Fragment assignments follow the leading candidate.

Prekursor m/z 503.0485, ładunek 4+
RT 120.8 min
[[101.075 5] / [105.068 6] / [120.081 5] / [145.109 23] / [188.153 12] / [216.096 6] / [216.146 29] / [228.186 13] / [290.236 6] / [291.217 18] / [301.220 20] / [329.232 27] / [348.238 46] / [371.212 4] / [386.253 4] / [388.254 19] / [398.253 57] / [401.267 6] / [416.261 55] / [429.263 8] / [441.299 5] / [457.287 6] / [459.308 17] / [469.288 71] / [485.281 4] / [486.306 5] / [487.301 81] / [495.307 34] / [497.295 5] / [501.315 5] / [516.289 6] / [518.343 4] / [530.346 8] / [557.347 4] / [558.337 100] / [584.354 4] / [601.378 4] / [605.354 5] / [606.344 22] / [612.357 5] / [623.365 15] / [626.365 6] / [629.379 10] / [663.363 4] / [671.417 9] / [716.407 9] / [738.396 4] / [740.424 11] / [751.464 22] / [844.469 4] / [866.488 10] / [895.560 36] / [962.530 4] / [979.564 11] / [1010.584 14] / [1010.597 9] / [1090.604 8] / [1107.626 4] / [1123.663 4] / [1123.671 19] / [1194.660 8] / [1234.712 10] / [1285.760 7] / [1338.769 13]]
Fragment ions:
b5 558.337
b4 487.301
b4-H2O 469.288
b3-H2O 398.253
b3 416.261
y2 348.238
y5 895.560
y3 495.307
b1 216.146
b2 329.232
intact tag 145.109
y4-NH3 606.344
y7 1123.671
y1 291.217
a4 459.308
y4 623.365
y6 1010.584
y9 1338.769
a1 188.153
y8-NH3 1234.712
b6 671.417
a5 530.346
int. SQ 216.096
int. DK[+144.1021]Q 516.289
y8^2+ 626.365
int. IDK[+144.1021] 501.315
imm. F 120.081
y4-H2O 605.354
First choice: [+144.1021]-ALSAALSQIDK[+144.1021]QFGK[+144.1021] - near certain
Mods: an iTRAQ 4-plex tag on the N-terminus, an iTRAQ 4-plex tag on K11 and an iTRAQ 4-plex tag on K15; Molecular formula: C82[13C]9H153N22[15N]3O25; Bonds covered: 14 of 14; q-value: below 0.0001; Protein: Protein RecA (recA, B5EQ47); Protein's organism: Acidithiobacillus ferrooxidans; Measured neutral mass: 2008.165 Da; Residues the ladder does not order: none

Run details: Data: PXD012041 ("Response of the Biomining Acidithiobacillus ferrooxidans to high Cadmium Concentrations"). The sample was taken from Acidithiobacillus ferrooxidans ATCC 53993. Recorded for this sample: strain: ATCC 53993; material: cells; itraq mix: control (114), adapted to 100 mM CdSO4 (115), 60 min shock in 75 mM CdSO4 (116). The protease used was trypsin. These spectra were measured on TripleTOF 5600.